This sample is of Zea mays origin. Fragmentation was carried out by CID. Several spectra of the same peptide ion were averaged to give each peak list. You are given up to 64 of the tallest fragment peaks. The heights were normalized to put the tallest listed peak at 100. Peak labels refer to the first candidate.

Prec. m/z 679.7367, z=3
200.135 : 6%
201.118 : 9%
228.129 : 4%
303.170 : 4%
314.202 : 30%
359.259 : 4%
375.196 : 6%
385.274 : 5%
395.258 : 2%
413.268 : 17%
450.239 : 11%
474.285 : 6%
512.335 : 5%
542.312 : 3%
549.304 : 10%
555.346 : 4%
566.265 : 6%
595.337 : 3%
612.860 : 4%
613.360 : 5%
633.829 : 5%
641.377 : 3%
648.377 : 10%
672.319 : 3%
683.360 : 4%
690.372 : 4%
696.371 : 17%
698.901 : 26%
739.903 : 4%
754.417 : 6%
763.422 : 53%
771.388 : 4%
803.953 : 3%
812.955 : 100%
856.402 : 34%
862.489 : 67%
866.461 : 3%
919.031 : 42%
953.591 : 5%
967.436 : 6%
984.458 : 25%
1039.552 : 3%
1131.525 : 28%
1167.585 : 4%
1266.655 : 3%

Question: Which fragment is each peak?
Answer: {"y15++": 812.96, "y16++": 862.49, "y14++": 763.42, "y17++": 919.03, "b3+": 314.20, "y13++": 698.90, "b4+": 413.27, "y12++": 648.38, "b2+": 201.12, "y14-H2O++": 754.42, "y4+": 474.29, "y9+": 953.59, "b5+": 512.34, "y11++ isotope": 613.36, "a4+": 385.27, "y3+": 359.26, "y11++": 612.86, "y10++": 555.35, "y15-H2O++": 803.95, "internal PGLLVD": 595.34, "b6+": 641.38, "b4-H2O+": 395.26}

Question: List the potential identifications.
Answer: SLLVVETADRPGLLVDLVK (0.99)